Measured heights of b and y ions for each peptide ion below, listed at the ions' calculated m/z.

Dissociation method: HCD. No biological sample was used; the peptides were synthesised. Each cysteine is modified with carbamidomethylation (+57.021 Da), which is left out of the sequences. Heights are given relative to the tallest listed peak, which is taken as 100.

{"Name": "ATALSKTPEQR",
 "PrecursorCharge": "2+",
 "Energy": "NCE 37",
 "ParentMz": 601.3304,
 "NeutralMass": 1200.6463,
 "msms": [[173.092, 17.0, "b2"], [175.119, 12.0, "y1"], [244.129, 20.0, "b3"], [303.178, 34.0, "y2"], [357.213, 4.0, "b4"], [379.711, 6.0, "y6²⁺"], [423.227, 6.0, "y7²⁺"], [432.220, 2.0, "y3"], [444.245, 3.0, "b5"], [479.769, 5.0, "y8²⁺"], [515.288, 8.0, "y9²⁺"], [529.273, 53.0, "y4"], [565.812, 7.0, "y10²⁺"], [572.340, 1.0, "b6"], [630.321, 52.0, "y5"], [673.388, 4.0, "b7"], [758.416, 36.0, "y6"], [845.448, 100.0, "y7"], [899.483, 1.0, "b9"], [958.532, 23.0, "y8"], [1029.569, 19.0, "y9"], [1130.616, 1.0, "y10"]]}

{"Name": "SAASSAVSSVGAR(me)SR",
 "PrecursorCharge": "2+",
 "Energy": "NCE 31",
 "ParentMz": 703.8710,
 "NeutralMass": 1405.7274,
 "msms": [[159.076, 100.0, "b2"], [175.119, 87.0, "y1"], [230.114, 96.0, "b3"], [262.151, 25.0, "y2"], [317.146, 80.0, "b4"], [404.178, 20.0, "b5"], [475.215, 99.0, "b6"], [502.286, 25.0, "y10²⁺"], [545.802, 32.0, "y11²⁺"], [589.318, 98.0, "y12²⁺"], [624.836, 70.0, "y13²⁺"], [660.355, 28.0, "y14²⁺"], [746.427, 43.0, "y7"], [833.459, 95.0, "y8"], [932.527, 81.0, "y9"], [1003.564, 31.0, "y10"], [1232.623, 34.0, "b14"]]}

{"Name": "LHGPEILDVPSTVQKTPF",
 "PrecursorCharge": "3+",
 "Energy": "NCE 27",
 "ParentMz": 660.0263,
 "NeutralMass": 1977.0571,
 "msms": [[166.086, 22.0, "y1"], [251.150, 13.0, "b2"], [263.139, 100.0, "y2"], [308.172, 5.0, "b3"], [360.208, 4.0, "y6²⁺"], [364.187, 13.0, "y3"], [380.721, 5.0, "b7²⁺"], [438.235, 34.0, "b8²⁺"], [487.769, 5.0, "b9²⁺"], [492.282, 9.0, "y4"], [502.774, 82.0, "y9²⁺"], [534.267, 10.0, "b5"], [552.308, 3.0, "y10²⁺"], [620.340, 20.0, "y5"], [647.351, 30.0, "b6"], [719.409, 9.0, "y6"], [760.435, 11.0, "b7"], [787.427, 4.0, "y14²⁺"], [820.456, 11.0, "y7"], [858.470, 25.0, "b16²⁺"], [875.462, 68.0, "b8"], [907.488, 13.0, "y8"], [974.531, 89.0, "b9"], [1004.541, 37.0, "y9"]]}

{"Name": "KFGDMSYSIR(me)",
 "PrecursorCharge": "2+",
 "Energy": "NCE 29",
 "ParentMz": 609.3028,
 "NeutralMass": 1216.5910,
 "msms": [[189.135, 10.0, "y1"], [276.171, 9.0, "b2"], [333.192, 1.0, "b3"], [389.251, 4.0, "y3"], [448.219, 11.0, "b4"], [545.255, 1.0, "y9²⁺"], [552.314, 7.0, "y4"], [579.260, 2.0, "b5"], [639.346, 15.0, "y5"], [770.387, 31.0, "y6"], [829.355, 1.0, "b7"], [885.413, 9.0, "y7"], [942.435, 93.0, "y8"], [1029.471, 3.0, "b9"], [1089.503, 100.0, "y9"]]}

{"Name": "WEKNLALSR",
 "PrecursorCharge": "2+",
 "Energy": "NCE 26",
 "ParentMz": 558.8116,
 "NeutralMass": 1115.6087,
 "msms": [[175.119, 8.0, "y1"], [262.151, 13.0, "y2"], [316.129, 44.0, "b2"], [337.203, 2.0, "y6²⁺"], [375.235, 15.0, "y3"], [401.251, 90.0, "y7²⁺"], [444.224, 6.0, "b3"], [446.272, 41.0, "y4"], [465.772, 20.0, "y8²⁺"], [558.267, 33.0, "b4"], [671.351, 8.0, "b5"], [673.399, 100.0, "y6"], [742.388, 3.0, "b6"], [801.494, 93.0, "y7"], [855.472, 4.0, "b7"], [930.537, 30.0, "y8"], [942.504, 7.0, "b8"]]}

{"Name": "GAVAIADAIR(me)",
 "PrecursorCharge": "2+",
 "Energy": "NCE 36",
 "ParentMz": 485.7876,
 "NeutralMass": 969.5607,
 "msms": [[129.066, 8.0, "b2"], [189.135, 36.0, "y1"], [228.134, 72.0, "b3"], [299.171, 29.0, "b4"], [302.219, 5.0, "y2"], [373.256, 50.0, "y3"], [412.255, 2.0, "b5"], [488.283, 29.0, "y4"], [559.320, 100.0, "y5"], [672.404, 71.0, "y6"], [743.441, 76.0, "y7"], [842.509, 5.0, "y8"]]}

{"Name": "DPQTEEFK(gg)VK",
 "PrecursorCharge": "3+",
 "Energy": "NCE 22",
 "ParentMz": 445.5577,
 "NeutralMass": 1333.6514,
 "msms": [[147.113, 54.0, "y1"], [213.087, 18.0, "b2"], [244.663, 5.0, "y3²⁺"], [246.181, 77.0, "y2"], [318.197, 24.0, "y4²⁺"], [341.146, 12.0, "b3"], [442.193, 24.0, "b4"], [488.319, 100.0, "y3"], [497.764, 14.0, "y7²⁺"], [545.246, 14.0, "b8²⁺"], [561.793, 10.0, "y8²⁺"], [571.236, 37.0, "b5"], [635.388, 74.0, "y4"], [700.278, 76.0, "b6"], [764.430, 30.0, "y5"], [847.347, 20.0, "b7"]]}

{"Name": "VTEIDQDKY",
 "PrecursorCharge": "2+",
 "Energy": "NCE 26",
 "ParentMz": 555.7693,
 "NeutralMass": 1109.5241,
 "msms": [[182.081, 24.0, "y1"], [201.123, 100.0, "b2"], [310.176, 13.0, "y2"], [330.166, 26.0, "b3"], [334.648, 2.0, "y5²⁺"], [425.203, 10.0, "y3"], [443.250, 9.0, "b4"], [455.711, 6.0, "y7²⁺"], [465.232, 3.0, "b8²⁺"], [506.235, 25.0, "y8²⁺"], [553.262, 12.0, "y4"], [558.277, 4.0, "b5"], [668.289, 42.0, "y5"], [686.336, 2.0, "b6"], [781.373, 41.0, "y6"], [801.362, 4.0, "b7"], [910.415, 86.0, "y7"], [929.457, 4.0, "b8"], [1011.463, 45.0, "y8"]]}

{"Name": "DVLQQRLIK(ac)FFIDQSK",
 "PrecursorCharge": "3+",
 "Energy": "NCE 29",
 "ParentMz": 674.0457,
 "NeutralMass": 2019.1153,
 "msms": [[147.113, 7.0, "y1"], [215.103, 87.0, "b2"], [234.145, 16.0, "y2"], [328.187, 15.0, "b3"], [362.203, 21.0, "y3"], [370.706, 19.0, "b6²⁺"], [427.248, 2.0, "b7²⁺"], [456.245, 3.0, "b4"], [477.230, 41.0, "y4"], [527.782, 15.0, "y8²⁺"], [568.843, 24.0, "b9²⁺"], [590.314, 51.0, "y5"], [642.377, 4.0, "b10²⁺"], [718.917, 18.0, "y11²⁺"], [737.383, 69.0, "y6"], [740.405, 19.0, "b6"], [782.946, 78.0, "y12²⁺"], [846.975, 96.0, "y13²⁺"], [853.489, 22.0, "b7"], [884.451, 80.0, "y7"], [903.517, 100.0, "y14²⁺"], [966.573, 32.0, "b8"], [1054.557, 40.0, "y8"], [1136.679, 11.0, "b9"], [1167.641, 4.0, "y9"]]}

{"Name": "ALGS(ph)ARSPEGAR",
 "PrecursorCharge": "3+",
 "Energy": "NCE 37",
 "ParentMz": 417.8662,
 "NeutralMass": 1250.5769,
 "msms": [[175.119, 68.0, "y1"], [185.128, 22.0, "b2"], [242.150, 1.0, "b3"], [246.156, 5.0, "y2"], [265.140, 3.0, "y5²⁺"], [303.178, 52.0, "y3"], [386.707, 2.0, "y7²⁺"], [422.225, 7.0, "y8²⁺"], [432.220, 4.0, "y4"], [505.724, 4.0, "y9²⁺"], [529.273, 100.0, "y5"], [534.235, 29.0, "y10²⁺"], [616.305, 18.0, "y6"]]}

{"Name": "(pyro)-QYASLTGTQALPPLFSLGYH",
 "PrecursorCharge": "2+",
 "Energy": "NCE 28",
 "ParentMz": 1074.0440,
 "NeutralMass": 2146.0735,
 "msms": [[156.077, 3.0, "y1"], [319.140, 1.0, "y2"], [346.140, 3.0, "b3"], [376.162, 4.0, "y3"], [433.172, 6.0, "b4"], [489.246, 2.0, "y4"], [546.256, 5.0, "b5"], [572.313, 3.0, "y10²⁺"], [576.278, 6.0, "y5"], [647.304, 15.0, "b6"], [704.325, 1.0, "b7"], [723.346, 4.0, "y6"], [805.373, 5.0, "b8"], [836.430, 2.0, "y7"], [933.483, 5.0, "y8"], [1004.468, 24.0, "b10"], [1030.536, 100.0, "y9"], [1117.552, 1.0, "b11"], [1143.620, 8.0, "y10"], [1214.657, 5.0, "y11"], [1342.715, 1.0, "y12"], [1443.763, 1.0, "y13"], [1500.785, 4.0, "y14"], [1601.832, 2.0, "y15"]]}

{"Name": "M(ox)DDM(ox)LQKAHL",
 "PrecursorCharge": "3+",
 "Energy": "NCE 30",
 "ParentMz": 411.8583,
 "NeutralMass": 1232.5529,
 "msms": [[132.102, 100.0, "y1"], [234.650, 12.1, "y4²⁺"], [263.070, 23.1, "b2"], [269.161, 75.8, "y2"], [298.679, 8.8, "y5²⁺"], [340.198, 56.1, "y3"], [355.221, 23.1, "y6²⁺"], [378.097, 22.0, "b3"], [428.739, 27.5, "y7²⁺"], [468.293, 67.0, "y4"], [486.253, 39.6, "y8²⁺"], [525.132, 9.9, "b4"], [543.766, 25.3, "y9²⁺"], [596.352, 28.6, "y5"], [709.436, 14.3, "y6"]]}

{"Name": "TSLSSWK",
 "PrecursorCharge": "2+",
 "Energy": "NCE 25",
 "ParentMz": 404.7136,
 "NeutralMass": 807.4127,
 "msms": [[147.113, 6.0, "y1"], [189.087, 41.0, "b2"], [302.171, 1.0, "b3"], [310.674, 5.0, "y5²⁺"], [333.192, 9.0, "y2"], [354.190, 2.0, "y6²⁺"], [420.224, 12.0, "y3"], [507.256, 62.0, "y4"], [620.340, 100.0, "y5"], [707.372, 49.0, "y6"]]}